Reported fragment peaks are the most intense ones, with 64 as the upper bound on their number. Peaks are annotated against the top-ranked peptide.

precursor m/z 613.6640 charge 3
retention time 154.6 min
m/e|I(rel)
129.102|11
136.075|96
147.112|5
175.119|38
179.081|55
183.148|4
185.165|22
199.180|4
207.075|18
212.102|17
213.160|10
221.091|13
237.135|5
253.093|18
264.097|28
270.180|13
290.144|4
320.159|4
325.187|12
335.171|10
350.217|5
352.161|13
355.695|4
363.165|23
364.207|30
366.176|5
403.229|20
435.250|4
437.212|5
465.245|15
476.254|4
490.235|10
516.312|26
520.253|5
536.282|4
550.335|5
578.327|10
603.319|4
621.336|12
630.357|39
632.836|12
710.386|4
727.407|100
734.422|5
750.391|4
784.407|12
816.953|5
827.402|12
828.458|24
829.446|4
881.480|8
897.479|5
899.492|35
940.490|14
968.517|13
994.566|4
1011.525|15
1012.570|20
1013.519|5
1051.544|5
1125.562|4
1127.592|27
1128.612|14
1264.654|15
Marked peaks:
- 136.075: imm(Y)
- 175.119: y1
- 179.081: a1
- 185.165: VI-CO internal
- 207.075: b1
- 212.102: PN internal
- 213.160: VI internal
- 237.135: VH internal
- 253.093: HD internal
- 264.097: b2
- 270.180: GVI internal
- 290.144: y2
- 325.187: PNL internal
- 335.171: a3
- 350.217: IVH internal
- 352.161: VHD internal
- 355.695: y6-NH3²⁺
- 363.165: b3
- 364.207: y6²⁺
- 366.176: HDI internal
- 403.229: y3
- 437.212: HDIA internal
- 465.245: IVHD internal
- 476.254: b4
- 516.312: y4
- 630.357: y5
- 632.836: y11²⁺
- 710.386: y6-NH3
- 727.407: y6
- 816.953: y15²⁺
- 827.402: b7
- 828.458: y7
- 881.480: y8-H2O
- 899.492: y8
- 940.490: b8
- 994.566: y9-H2O
- 1011.525: b9
- 1012.570: y9
- 1127.592: y10
- 1264.654: y11
Ranking: {"(+43.01)-YGVIVHDIATPNLIDR": 0.85}
Modified residues: carbamylation on the N-terminus
Share of listed intensity explained: 83%
Protein's organism: Saccharomyces cerevisiae
Precursor neutral mass: 1837.970 Da

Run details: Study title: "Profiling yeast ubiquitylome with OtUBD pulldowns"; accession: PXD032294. The sample was taken from Saccharomyces cerevisiae. enzyme=trypsin. The mass spectrometer was Q Exactive.